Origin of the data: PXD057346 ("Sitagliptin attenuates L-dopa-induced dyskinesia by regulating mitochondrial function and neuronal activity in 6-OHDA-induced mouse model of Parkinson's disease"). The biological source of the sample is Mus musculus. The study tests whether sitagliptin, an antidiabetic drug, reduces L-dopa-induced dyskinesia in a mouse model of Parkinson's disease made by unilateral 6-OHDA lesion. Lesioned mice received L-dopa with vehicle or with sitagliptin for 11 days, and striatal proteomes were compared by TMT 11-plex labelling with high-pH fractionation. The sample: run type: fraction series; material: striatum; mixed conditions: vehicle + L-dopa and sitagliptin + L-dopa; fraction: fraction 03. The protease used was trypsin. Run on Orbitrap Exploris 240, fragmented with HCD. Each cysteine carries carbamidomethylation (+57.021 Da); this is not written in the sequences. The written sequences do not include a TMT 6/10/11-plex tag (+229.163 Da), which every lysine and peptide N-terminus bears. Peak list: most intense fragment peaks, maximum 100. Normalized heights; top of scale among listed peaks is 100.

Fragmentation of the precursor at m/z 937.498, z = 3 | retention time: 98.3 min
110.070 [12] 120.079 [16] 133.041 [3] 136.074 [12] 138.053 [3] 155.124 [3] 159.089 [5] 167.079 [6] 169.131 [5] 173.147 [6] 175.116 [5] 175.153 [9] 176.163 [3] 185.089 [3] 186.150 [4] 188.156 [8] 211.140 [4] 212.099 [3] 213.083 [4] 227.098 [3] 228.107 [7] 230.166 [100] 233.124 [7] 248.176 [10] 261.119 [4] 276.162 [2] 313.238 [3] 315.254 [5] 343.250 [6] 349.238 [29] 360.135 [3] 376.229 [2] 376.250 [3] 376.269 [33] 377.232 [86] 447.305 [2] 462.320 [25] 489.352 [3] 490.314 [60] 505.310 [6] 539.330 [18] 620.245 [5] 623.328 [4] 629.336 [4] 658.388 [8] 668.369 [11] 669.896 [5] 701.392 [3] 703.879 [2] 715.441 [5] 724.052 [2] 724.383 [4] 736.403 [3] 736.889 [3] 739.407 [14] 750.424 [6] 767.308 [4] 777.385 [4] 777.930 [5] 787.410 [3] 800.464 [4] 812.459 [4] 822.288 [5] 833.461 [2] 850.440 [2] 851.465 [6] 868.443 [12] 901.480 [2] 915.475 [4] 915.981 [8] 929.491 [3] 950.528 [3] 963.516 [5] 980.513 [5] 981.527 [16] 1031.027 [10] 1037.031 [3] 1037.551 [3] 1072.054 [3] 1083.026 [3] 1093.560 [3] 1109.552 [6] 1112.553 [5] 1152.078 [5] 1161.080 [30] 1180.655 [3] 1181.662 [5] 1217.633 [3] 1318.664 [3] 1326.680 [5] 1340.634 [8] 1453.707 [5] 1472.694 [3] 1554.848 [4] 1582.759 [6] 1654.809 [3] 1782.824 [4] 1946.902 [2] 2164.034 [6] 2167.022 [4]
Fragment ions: y(1) = 376.269 | y(2) = 539.330 | y(3) = 668.369 | y(4) = 739.407 | y(5) = 868.443 | y(6) = 981.527 | y(7)^2+ = 669.896 | y(9) = 1554.848 | y(9)^2+ = 777.930 | y(10)^2+ = 851.465 | y(11)^2+ = 915.981 | y(13)^2+ = 1031.027 | y(14)^2+ = 1112.553 | y(15)^2+ = 1161.080 | y(16)^2+ = 1217.633 | b(1) = 377.232 | b(2) = 490.314 | b(4) = 750.424 | b(6) = 980.513 | b(7) = 1109.552 | b(10) = 1472.694 | b(11)^2+ = 915.475 | b(14)^2+ = 1072.054 | y(5)-H2O = 850.440 | y(6)-H2O = 963.516 | y(15)-H2O^2+ = 1152.078 | b(5)-H2O = 833.461 | a(1) = 349.238 | a(2) = 462.320 | int. IP = 211.140 | int. PY-CO = 233.124 | int. PY = 261.119 | int. TEE = 360.135 | int. PYTEE = 620.245 | int. PYTEEF = 767.308 | F immonium = 120.079 | Y immonium = 136.074 | cleaved tag = 230.166
Likeliest peptide: FIPYTEEFSEKLEAEYK, 0.99
Modified residues: only the fixed ones
Elemental formula: C124[13C]12H203N22[15N]3O38
Monoisotopic mass: 2809.5034 Da
Cleavages seen: 14 of 16
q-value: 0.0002
Observed mass: 2809.472 Da